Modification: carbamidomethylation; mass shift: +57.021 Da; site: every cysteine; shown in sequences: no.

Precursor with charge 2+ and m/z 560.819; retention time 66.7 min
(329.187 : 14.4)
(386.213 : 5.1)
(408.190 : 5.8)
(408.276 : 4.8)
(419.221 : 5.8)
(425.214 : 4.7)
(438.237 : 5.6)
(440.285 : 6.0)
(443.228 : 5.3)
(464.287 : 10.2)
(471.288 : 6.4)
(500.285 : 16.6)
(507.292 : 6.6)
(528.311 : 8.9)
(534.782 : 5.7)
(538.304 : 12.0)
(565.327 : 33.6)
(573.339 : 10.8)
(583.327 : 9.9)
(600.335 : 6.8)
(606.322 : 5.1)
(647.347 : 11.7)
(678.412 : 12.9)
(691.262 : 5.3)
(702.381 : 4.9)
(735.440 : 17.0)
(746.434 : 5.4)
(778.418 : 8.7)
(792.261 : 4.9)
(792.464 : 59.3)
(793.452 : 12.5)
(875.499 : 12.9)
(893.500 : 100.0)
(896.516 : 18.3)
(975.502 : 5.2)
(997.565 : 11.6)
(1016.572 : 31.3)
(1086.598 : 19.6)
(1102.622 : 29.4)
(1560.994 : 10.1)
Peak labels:
b3 329.187
b5-H2O 425.214
b5 443.228
y4 464.287
b6-H2O 538.304
y5 565.327
y6 678.412
y7 735.440
y8 792.464
y9-H2O 875.499
y9 893.500
Top candidate: NLTGGITGLFK
Certainty: 99%
Not ruled out: none close
Mods: none; Formula: C51H85N13O15; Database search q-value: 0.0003; Precursor neutral mass: 1119.623 Da; Order not fixed by the main ion series: N1-L2, G8-K11

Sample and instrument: The protease here was trypsin. The experiment used timsTOF Pro as its mass spectrometer.